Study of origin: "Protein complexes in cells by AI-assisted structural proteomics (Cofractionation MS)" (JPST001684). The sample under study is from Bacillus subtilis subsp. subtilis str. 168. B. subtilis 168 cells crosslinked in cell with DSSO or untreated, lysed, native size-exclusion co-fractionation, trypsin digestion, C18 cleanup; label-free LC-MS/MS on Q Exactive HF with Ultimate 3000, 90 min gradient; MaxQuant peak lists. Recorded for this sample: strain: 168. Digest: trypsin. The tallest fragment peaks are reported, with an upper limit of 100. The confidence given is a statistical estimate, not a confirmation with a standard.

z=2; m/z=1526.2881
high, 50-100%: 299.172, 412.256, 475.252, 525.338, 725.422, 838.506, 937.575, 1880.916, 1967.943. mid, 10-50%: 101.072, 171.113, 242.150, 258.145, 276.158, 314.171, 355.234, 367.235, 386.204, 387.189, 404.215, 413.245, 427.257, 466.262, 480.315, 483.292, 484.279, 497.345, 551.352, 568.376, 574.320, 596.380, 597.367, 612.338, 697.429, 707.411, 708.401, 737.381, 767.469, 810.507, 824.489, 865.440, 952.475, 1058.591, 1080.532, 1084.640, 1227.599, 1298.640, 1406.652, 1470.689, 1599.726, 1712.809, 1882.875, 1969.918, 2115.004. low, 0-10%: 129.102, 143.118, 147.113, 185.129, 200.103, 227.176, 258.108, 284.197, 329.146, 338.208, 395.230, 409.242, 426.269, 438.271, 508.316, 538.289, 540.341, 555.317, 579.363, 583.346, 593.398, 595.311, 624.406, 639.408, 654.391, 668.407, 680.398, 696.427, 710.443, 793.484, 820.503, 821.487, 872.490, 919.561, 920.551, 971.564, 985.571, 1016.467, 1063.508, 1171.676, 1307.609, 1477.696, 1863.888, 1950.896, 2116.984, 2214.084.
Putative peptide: GLQLLAELVFSPALEGDAFQSQYVAQEK
Match confidence: 50%
Close rivals: GLQLLAEIVFSPALEGDAFQSQYVAQEK 50%
The sequence fits with Ile and with Leu.
Precursor neutral mass: 3050.562 Da
Peak assignments, taking the likeliest candidate: 101.072 = immonium Q, 129.102 = y1-H2O, 143.118 = a2, 147.113 = y1, 171.113 = b2, 185.129 = int LA, 200.103 = int AQ, 227.176 = int LL, 242.150 = int LQ, 258.108 = int QE, 258.145 = y2-H2O, 276.158 = y2, 299.172 = b3, 314.171 = int LAE, 329.146 = int AQE, 355.234 = int LQL, 386.204 = y3-H2O, 387.189 = y3-NH3, 395.230 = b4-NH3, 404.215 = y3, 412.256 = b4, 426.269 = int QLLA, 427.257 = int LLAE, 475.252 = y4, 497.345 = a5, 508.316 = b5-NH3, 525.338 = b5, 574.320 = y5, 596.380 = b6, 697.429 = a7, 707.411 = b7-H2O, 708.401 = b7-NH3, 725.422 = b7, 737.381 = y6, 810.507 = a8, 820.503 = b8-H2O, 821.487 = b8-NH3, 838.506 = b8, 865.440 = y7, 919.561 = b9-H2O, 920.551 = b9-NH3, 937.575 = b9, 952.475 = y8, 1063.508 = y9-NH3, 1080.532 = y9, 1084.640 = b10, 1171.676 = b11, 1227.599 = y10, 1298.640 = y11, 1470.689 = y13, 1599.726 = y14, 1712.809 = y15, 1863.888 = y17-NH3, 1880.916 = y17, 1950.896 = y18-NH3, 1967.943 = y18, 2115.004 = y19, 2214.084 = y20